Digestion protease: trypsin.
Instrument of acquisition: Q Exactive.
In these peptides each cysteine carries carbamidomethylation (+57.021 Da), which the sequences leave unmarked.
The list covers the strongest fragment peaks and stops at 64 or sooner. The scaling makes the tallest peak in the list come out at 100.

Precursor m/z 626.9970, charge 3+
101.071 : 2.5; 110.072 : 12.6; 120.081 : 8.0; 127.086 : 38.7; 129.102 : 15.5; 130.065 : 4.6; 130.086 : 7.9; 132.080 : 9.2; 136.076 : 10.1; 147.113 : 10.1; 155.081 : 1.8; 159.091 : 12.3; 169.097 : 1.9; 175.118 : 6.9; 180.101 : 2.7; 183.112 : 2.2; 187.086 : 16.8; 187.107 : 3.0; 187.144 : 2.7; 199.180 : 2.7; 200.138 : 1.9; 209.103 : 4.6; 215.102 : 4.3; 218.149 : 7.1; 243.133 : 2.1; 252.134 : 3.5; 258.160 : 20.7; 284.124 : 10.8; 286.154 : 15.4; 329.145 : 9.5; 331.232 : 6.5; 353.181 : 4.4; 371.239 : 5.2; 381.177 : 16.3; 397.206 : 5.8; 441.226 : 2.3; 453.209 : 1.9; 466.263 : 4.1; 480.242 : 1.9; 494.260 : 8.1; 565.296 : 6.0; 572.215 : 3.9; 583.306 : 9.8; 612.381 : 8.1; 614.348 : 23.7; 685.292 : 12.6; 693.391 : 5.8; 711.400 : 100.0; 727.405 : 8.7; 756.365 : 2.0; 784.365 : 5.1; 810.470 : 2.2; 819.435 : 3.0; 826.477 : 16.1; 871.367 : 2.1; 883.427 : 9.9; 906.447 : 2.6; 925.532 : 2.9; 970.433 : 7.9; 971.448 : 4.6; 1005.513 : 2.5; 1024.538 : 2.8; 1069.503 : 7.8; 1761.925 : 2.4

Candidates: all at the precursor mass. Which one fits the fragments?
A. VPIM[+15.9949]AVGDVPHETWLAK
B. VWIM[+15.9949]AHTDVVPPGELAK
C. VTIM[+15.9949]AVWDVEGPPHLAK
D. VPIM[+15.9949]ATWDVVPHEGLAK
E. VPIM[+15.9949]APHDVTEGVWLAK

B - VWIM[+15.9949]AHTDVVPPGELAK.

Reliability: high, 99%
Ion assignments: {"147.113": "y1", "218.149": "y2", "331.232": "y3", "614.348": "y6", "711.400": "y7", "810.470": "y8", "286.154": "b2", "970.433": "b8", "1069.503": "b9", "129.102": "y1-H2O", "130.086": "y1-NH3", "200.138": "y2-H2O", "693.391": "y7-H2O", "906.447": "b8-CH4SO", "1005.513": "b9-CH4SO", "258.160": "a2", "371.239": "a3", "127.086": "internal-PG-CO", "155.081": "internal-PG", "187.107": "internal-DV-CO", "209.103": "internal-AH", "215.102": "internal-DV", "243.133": "internal-EL", "252.134": "internal-PPG", "284.124": "internal-PGE", "381.177": "internal-PPGE", "397.206": "internal-PGEL", "453.209": "internal-HTDV", "494.260": "internal-PPGEL", "565.296": "internal-PPGELA", "110.072": "H immonium", "159.091": "W immonium"}